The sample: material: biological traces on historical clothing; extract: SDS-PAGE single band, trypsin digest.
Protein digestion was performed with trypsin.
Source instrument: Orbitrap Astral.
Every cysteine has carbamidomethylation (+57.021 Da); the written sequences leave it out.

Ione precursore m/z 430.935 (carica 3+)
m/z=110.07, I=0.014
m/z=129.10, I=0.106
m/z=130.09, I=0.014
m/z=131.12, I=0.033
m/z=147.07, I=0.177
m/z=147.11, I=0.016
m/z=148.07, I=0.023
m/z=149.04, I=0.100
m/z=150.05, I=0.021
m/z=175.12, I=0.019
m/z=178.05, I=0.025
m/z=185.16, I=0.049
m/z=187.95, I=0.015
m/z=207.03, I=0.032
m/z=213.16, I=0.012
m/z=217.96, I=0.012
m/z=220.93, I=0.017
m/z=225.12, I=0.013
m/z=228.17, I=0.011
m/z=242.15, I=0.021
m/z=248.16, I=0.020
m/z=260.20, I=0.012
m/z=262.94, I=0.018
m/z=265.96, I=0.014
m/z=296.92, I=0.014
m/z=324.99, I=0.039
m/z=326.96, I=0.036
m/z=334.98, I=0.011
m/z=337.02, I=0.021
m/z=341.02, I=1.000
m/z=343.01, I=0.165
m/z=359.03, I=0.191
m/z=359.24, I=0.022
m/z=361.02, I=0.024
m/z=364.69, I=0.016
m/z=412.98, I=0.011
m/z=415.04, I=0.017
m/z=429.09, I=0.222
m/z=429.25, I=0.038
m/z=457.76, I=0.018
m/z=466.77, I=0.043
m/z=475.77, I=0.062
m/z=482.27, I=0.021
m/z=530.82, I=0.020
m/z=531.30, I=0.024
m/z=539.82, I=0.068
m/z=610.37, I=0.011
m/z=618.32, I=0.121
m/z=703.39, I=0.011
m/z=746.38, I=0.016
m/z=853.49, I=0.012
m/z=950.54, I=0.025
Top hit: LVKPGSVKPHTK
Conf.: probable
PTMs: none; Intensity explained: 16%; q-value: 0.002; Observed mass: 1289.783 Da; Stretches of unproven order: L1-V2, G5-V7, P9-H10
Fragment assignments:
y1-H2O: 129.10
y10^2+: 539.82
y9^2+: 475.77
a2: 185.16
y9-H2O^2+: 466.77
y9: 950.54
y4: 482.27
y2: 248.16
y10-H2O^2+: 530.82
y1: 147.11
y1-NH3: 130.09
imm(H): 110.07
y8: 853.49
b2: 213.16
y5: 610.37